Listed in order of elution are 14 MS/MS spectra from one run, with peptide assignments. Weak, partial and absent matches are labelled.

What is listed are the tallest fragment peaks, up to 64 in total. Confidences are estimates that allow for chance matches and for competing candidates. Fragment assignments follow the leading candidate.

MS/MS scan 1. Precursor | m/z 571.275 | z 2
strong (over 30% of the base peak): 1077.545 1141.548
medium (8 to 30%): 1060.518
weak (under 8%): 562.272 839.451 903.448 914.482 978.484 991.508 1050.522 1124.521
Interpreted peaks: 903.448 b7; 839.451 b7-CH4SO; 562.272 prec-H2O^2; 1141.548 prec
Top hit: KARM[+15.9949]ERDGY
Match confidence: uncertain

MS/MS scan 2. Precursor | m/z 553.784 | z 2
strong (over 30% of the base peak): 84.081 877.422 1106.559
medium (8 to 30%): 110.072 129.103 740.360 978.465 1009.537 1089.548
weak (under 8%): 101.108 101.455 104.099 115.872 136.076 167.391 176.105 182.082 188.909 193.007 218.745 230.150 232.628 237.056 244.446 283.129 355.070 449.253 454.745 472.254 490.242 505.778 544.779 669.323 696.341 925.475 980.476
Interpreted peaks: 182.082 y1 +Y; 283.129 y2 +T; 669.323 y5 +RET; 740.360 y6 +A; 877.422 y7 +H; 978.465 y8 +T; 230.150 b2 +KT; 101.108 a1; 544.779 prec-H2O^2; 1106.559 prec; 84.081 K-NH3 immonium; 110.072 H immonium; 136.076 Y immonium
Top hit: KTHARETTY
Match confidence: secure
PTMs: none
Cleavages seen: 6 of 8
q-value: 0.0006
Order not shown by the fragments: R5-T7

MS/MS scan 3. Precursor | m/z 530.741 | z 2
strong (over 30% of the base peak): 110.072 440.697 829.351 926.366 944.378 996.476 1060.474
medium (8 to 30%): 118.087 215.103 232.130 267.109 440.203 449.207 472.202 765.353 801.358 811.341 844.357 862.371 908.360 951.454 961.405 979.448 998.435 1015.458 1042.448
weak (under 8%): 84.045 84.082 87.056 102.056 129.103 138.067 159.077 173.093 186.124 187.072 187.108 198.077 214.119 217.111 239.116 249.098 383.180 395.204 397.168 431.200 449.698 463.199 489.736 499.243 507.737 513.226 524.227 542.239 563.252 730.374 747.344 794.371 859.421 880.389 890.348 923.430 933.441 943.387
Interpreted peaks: 118.087 y1 +V; 232.130 y2 +N; 794.371 y7; 923.430 y8 +E; 267.109 b2 +HE; 395.204 b3 +K; 542.239 b4 +M[+15.9949]; 829.351 b7 +TGE; 943.387 b8 +N; 472.202 b8^2; 214.119 y2-H2O; 215.103 y2-NH3; 730.374 y7-CH4SO; 859.421 y8-CH4SO; 249.098 b2-H2O; 524.227 b4-H2O; 765.353 b7-CH4SO; 811.341 b7-H2O; 926.366 b8-NH3; 463.199 b8-H2O^2; 239.116 a2; 801.358 a7; 1060.474 prec; 84.045 E-H2O immonium; 84.082 K-NH3 immonium; 87.056 N immonium; 102.056 E immonium; 110.072 H immonium
Top hit: HEKM[+15.9949]TGENV
Match confidence: secure
PTMs: oxidation on M4
Cleavages seen: 6 of 8
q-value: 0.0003
Order not shown by the fragments: T5-E7

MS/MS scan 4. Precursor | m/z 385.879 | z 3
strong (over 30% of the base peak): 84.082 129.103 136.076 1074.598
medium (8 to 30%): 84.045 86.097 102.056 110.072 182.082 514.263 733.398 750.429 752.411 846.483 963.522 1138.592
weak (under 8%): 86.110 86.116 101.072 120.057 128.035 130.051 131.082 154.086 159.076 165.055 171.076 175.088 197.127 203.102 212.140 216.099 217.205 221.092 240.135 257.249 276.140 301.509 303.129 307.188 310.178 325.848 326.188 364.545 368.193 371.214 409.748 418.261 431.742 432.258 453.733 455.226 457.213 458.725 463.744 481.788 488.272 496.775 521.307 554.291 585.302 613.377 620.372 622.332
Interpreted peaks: 182.082 y1 +Y; 310.178 y2 +K; 457.213 y3 +M[+15.9949]; 463.744 y7^2; 514.263 y8^2 +T; 521.307 y4-CH4SO; 431.742 y7-CH4SO^2; 212.140 b2-H2O; 455.226 b4-NH3; 554.291 b5-NH3; 364.545 prec-CH4SO^3; 84.045 Q-NH3 immonium; 84.082 K-NH3 immonium; 101.072 Q immonium; 136.076 Y immonium
Top hit: KTNQVKM[+15.9949]KY
Match confidence: probable
PTMs: oxidation on M7
Cleavages seen: 5 of 8
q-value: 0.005
Order not shown by the fragments: N3-K6

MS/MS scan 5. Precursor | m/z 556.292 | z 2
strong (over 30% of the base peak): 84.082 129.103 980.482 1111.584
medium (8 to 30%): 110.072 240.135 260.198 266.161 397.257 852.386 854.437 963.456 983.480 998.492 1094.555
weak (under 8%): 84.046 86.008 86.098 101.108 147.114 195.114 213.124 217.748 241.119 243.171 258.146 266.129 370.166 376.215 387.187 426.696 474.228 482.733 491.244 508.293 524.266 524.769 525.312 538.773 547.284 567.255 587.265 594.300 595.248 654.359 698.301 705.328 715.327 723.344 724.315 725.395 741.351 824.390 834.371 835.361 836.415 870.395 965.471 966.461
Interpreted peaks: 260.198 y2 +KI; 397.257 y3 +H; 525.312 y4 +Q; 654.359 y5 +E; 725.395 y6 +A; 854.437 y7 +E; 983.480 y8 +E; 258.146 b2 +KE; 387.187 b3 +E; 587.265 b5 +AE; 715.327 b6 +Q; 852.386 b7 +H; 426.696 b7^2; 980.482 b8 +K; 243.171 y2-NH3; 508.293 y4-NH3; 965.471 y8-H2O; 966.461 y8-NH3; 240.135 b2-H2O; 241.119 b2-NH3; 370.166 b3-NH3; 698.301 b6-NH3; 834.371 b7-H2O; 835.361 b7-NH3; 963.456 b8-NH3; 101.108 a1; 824.390 a7; 547.284 prec-H2O^2; 266.161 HK internal; 84.046 E-H2O immonium; 84.082 K-NH3 immonium; 86.098 L/I immonium; 110.072 H immonium
Top hit: KEEAEQHKI
Match confidence: secure
PTMs: none
Cleavages seen: 8 of 8
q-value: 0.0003
Order not shown by the fragments: none

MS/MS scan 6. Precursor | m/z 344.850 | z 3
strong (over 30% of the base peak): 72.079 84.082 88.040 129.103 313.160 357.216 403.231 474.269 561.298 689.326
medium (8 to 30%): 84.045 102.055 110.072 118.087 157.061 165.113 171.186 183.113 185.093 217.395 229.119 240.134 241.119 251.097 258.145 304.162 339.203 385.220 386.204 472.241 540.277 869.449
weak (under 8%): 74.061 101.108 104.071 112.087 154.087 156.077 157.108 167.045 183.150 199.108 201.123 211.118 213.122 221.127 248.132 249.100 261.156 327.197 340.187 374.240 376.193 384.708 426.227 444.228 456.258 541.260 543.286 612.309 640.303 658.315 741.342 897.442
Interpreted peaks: 118.087 y1 +V; 403.231 y3 +RE; 474.269 y4 +A; 561.298 y5 +S; 258.145 b2 +KE; 357.216 b3 +V; 472.241 b4 +D; 229.119 y2-H2O; 385.220 y3-H2O; 386.204 y3-NH3; 456.258 y4-H2O; 543.286 y5-H2O; 658.315 y6-H2O; 240.134 b2-H2O; 241.119 b2-NH3; 339.203 b3-H2O; 340.187 b3-NH3; 541.260 b5-H2O; 384.708 b7-H2O^2; 897.442 b8-H2O; 101.108 a1; 72.079 V immonium; 84.045 E-H2O immonium; 84.082 K-NH3 immonium; 88.040 D immonium; 102.055 E immonium; 112.087 R-NH3 immonium
Top hit: KEVDSAREV
Match confidence: secure
PTMs: none
Cleavages seen: 6 of 8
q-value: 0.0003
Order not shown by the fragments: K1-E2, R7-E8

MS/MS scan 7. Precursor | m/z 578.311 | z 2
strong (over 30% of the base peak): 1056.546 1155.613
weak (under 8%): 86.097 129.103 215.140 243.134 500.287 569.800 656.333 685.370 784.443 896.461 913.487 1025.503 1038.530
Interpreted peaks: 500.287 y4; 784.443 y6 +QR; 913.487 y7 +E; 243.134 b2 +LE; 656.333 b5 +EQR; 1038.530 b8 +PER; 896.461 y7-NH3; 1025.503 y8-NH3; 215.140 a2; 569.800 prec-NH3^2; 1155.613 prec; 86.097 L/I immonium
Top hit: LEEQRPERV
Match confidence: probable
PTMs: none
Cleavages seen: 4 of 8
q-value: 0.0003
Order not shown by the fragments: L1-E2, Q4-R5, P6-R8

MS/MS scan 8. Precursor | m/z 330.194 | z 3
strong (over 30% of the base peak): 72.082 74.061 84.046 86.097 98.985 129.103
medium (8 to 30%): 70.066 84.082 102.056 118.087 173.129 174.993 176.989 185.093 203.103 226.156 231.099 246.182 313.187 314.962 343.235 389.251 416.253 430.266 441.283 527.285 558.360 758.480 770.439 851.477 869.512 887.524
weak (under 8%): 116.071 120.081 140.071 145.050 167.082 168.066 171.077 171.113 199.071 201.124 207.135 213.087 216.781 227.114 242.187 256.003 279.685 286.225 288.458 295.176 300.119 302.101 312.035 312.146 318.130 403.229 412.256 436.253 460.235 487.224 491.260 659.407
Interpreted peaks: 118.087 y1 +V; 246.182 y2 +K; 343.235 y3 +P; 430.266 y4 +S; 558.360 y5 +K; 279.685 y5^2; 758.480 y7 +SL; 887.524 y8 +E; 231.099 b2 +TE; 318.130 b3 +S; 436.253 b8^2; 412.256 y4-H2O; 869.512 y8-H2O; 213.087 b2-H2O; 300.119 b3-H2O; 74.061 a1; 203.103 a2; 167.082 SP-H2O internal; 173.129 SL-CO internal; 185.093 SP internal; 201.124 SL internal; 226.156 PK internal; 242.187 LK internal; 295.176 KSP-H2O internal; 313.187 KSP internal; 416.253 SLKS internal; 441.283 KSPK internal; 70.066 P immonium; 72.082 V immonium; 84.046 E-H2O immonium; 84.082 K-NH3 immonium; 86.097 L/I immonium; 102.056 E immonium
Top hit: TESLKSPKV
Match confidence: secure
PTMs: none
Cleavages seen: 8 of 8
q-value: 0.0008
Order not shown by the fragments: none

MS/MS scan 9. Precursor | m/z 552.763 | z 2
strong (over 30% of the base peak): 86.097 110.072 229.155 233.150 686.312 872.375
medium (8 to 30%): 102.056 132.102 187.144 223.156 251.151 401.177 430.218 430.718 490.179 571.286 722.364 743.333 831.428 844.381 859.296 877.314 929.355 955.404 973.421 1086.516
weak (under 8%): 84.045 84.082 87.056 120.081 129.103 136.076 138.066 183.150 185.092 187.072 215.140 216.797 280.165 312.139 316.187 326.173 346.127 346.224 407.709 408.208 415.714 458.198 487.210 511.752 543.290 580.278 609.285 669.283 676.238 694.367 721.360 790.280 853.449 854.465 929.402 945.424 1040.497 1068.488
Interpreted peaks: 132.102 y1 +I; 233.150 y2 +T; 401.177 b3 +RED; 458.198 b4 +G; 571.286 b5 +L; 686.312 b6 +D; 743.333 b7 +G; 872.375 b8 +E; 973.421 b9 +T; 487.210 b9^2; 215.140 y2-H2O; 669.283 b6-NH3; 955.404 b9-H2O; 543.290 a5; 844.381 a8; 945.424 a9; 84.045 E-H2O immonium; 86.097 L/I immonium; 102.056 E immonium
Top hit: REDGLDGETI
Match confidence: secure
PTMs: none
Cleavages seen: 7 of 9
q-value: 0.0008
Order not shown by the fragments: R1-D3

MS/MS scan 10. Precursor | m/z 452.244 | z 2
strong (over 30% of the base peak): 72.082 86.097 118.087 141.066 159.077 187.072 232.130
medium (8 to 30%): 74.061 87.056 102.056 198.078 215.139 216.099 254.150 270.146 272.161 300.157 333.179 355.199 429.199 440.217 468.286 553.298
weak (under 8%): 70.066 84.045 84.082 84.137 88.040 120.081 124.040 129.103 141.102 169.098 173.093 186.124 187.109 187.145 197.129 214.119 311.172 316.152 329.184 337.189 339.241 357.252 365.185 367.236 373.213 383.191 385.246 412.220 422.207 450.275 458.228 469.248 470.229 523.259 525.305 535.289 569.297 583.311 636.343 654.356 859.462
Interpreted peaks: 118.087 y1 +V; 232.130 y2 +N; 333.179 y3 +T; 187.072 b2 +GE; 300.157 b3 +L; 458.228 b5 +GT; 214.119 y2-H2O; 316.152 y3-NH3; 440.217 b5-H2O; 553.298 b6-H2O; 654.356 b7-H2O; 159.077 a2; 272.161 a3; 187.145 TL-CO internal; 197.129 TL-H2O internal; 215.139 TL internal; 216.099 TN internal; 311.172 LTN-H2O internal; 329.184 LTN internal; 373.213 GTLT internal; 385.246 LGTL internal; 72.082 V immonium; 74.061 T immonium; 84.045 E-H2O immonium; 86.097 L/I immonium; 87.056 N immonium; 102.056 E immonium
Top hit: GELGTLTNV
Match confidence: secure
PTMs: none
Cleavages seen: 6 of 8
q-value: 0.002
Order not shown by the fragments: G1-E2, G4-T5

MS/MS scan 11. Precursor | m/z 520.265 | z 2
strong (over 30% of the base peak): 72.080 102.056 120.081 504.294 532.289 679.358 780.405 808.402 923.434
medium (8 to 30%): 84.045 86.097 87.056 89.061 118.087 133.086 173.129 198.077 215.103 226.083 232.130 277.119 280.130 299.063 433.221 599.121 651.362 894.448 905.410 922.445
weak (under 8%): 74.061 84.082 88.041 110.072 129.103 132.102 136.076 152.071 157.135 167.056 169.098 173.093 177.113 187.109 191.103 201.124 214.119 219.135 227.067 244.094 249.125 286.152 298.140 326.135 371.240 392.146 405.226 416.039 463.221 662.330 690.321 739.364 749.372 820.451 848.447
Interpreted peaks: 118.087 y1 +V; 232.130 y2 +N; 286.152 b2 +RE; 433.221 b3 +F; 532.289 b4 +V; 679.358 b5 +F; 808.402 b6 +E; 922.445 b7 +N; 214.119 y2-H2O; 215.103 y2-NH3; 662.330 b5-NH3; 905.410 b7-NH3; 405.226 a3; 504.294 a4; 651.362 a5; 780.405 a6; 894.448 a7; 226.083 EN-H2O internal; 244.094 EN internal; 249.125 EF-CO internal; 277.119 EF internal; 72.080 V immonium; 84.045 E-H2O immonium; 87.056 N immonium; 102.056 E immonium; 120.081 F immonium
Top hit: REFVFENV
Match confidence: secure
PTMs: none
Cleavages seen: 6 of 7
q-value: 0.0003
Order not shown by the fragments: R1-E2

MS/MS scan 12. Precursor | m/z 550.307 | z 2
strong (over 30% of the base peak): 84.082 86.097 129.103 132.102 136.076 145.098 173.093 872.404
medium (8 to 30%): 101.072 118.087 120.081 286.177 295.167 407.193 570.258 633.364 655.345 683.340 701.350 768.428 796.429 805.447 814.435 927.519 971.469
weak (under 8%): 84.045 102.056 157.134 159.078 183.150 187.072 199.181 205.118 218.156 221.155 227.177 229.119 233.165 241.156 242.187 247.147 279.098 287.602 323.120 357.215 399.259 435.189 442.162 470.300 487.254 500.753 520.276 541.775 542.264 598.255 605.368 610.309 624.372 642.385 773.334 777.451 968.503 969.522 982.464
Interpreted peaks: 132.102 y1 +L; 295.167 y2 +Y; 701.350 y5 +KDY; 814.435 y6 +L; 927.519 y7 +I; 173.093 b2 +TA; 286.177 b3 +I; 399.259 b4 +L; 642.385 b6 +KD; 805.447 b7 +Y; 968.503 b8 +Y; 683.340 y5-H2O; 796.429 y6-H2O; 624.372 b6-H2O; 145.098 a2; 777.451 a7; 199.181 IL-CO internal; 227.177 IL internal; 242.187 LK internal; 279.098 DY internal; 357.215 LKD internal; 407.193 KDY internal; 442.162 DYY internal; 470.300 ILKD internal; 520.276 LKDY internal; 570.258 KDYY internal; 84.082 K-NH3 immonium; 86.097 L/I immonium; 136.076 Y immonium
Top hit: TAILKDYYL
Match confidence: secure
PTMs: none
Cleavages seen: 6 of 8
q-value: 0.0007
Order not shown by the fragments: T1-A2, K5-D6

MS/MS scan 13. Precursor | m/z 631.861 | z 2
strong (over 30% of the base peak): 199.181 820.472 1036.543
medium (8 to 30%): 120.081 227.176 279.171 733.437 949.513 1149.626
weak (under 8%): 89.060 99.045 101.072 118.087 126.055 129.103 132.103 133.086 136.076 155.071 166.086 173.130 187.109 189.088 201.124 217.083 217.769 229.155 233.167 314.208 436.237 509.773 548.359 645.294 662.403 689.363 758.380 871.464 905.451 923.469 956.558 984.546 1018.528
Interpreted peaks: 132.103 y1 +L; 279.171 y2 +F; 548.359 y4 +RI; 662.403 y5 +N; 733.437 y6 +A; 820.472 y7 +S; 949.513 y8 +E; 1036.543 y9 +S; 1149.626 y10 +L; 227.176 b2 +IL; 314.208 b3 +S; 871.464 b8; 436.237 b8^2; 984.546 b9 +I; 1018.528 y9-H2O; 509.773 y9-H2O^2; 199.181 a2; 956.558 a9; 173.130 LS-CO internal; 189.088 SE-CO internal; 201.124 LS internal; 217.083 SE internal; 120.081 F immonium
Top hit: ILSESANRIFL
Match confidence: secure
PTMs: none
Cleavages seen: 10 of 10
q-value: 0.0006
Order not shown by the fragments: none

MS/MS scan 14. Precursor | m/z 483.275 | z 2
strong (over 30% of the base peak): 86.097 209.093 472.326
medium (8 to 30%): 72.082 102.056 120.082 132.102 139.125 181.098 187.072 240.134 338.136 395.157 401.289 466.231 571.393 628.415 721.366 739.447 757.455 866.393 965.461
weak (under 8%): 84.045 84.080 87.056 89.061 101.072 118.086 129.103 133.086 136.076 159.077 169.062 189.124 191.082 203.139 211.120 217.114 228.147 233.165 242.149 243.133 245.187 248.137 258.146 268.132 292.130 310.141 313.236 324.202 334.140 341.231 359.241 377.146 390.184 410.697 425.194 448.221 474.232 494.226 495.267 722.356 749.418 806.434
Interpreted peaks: 132.102 y1 +L; 245.187 y2 +I; 401.289 y3 +R; 472.326 y4 +A; 571.393 y5 +V; 628.415 y6 +G; 757.455 y7 +E; 209.093 b2 +[-17.0265]-QP; 338.136 b3 +E; 395.157 b4 +G; 494.226 b5 +V; 721.366 b7 +AR; 739.447 y7-H2O; 191.082 b2-H2O; 377.146 b4-H2O; 84.045 a1; 181.098 a2; 310.141 a3; 466.231 a5; 159.077 EG-CO internal; 169.062 EG-H2O internal; 187.072 EG internal; 228.147 AR internal; 341.231 ARI internal; 72.082 V immonium; 86.097 L/I immonium; 101.072 Q immonium; 102.056 E immonium
Top hit: [-17.0265]-QPEGVARIL
Match confidence: secure
PTMs: cyclisation to pyroglutamate on the N-terminus
Cleavages seen: 7 of 8
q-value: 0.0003
Order not shown by the fragments: Q1-P2

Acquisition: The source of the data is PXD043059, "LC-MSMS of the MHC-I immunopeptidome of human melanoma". Organism: Homo sapiens. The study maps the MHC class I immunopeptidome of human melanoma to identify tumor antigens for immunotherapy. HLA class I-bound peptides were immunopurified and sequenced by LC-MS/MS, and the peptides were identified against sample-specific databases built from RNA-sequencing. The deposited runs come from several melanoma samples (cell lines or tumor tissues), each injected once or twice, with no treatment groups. Conditions of this sample: extract: MHC class I immunoprecipitated peptides. Take into account that no protease digestion was applied to these peptides. Data acquired on orbitrap.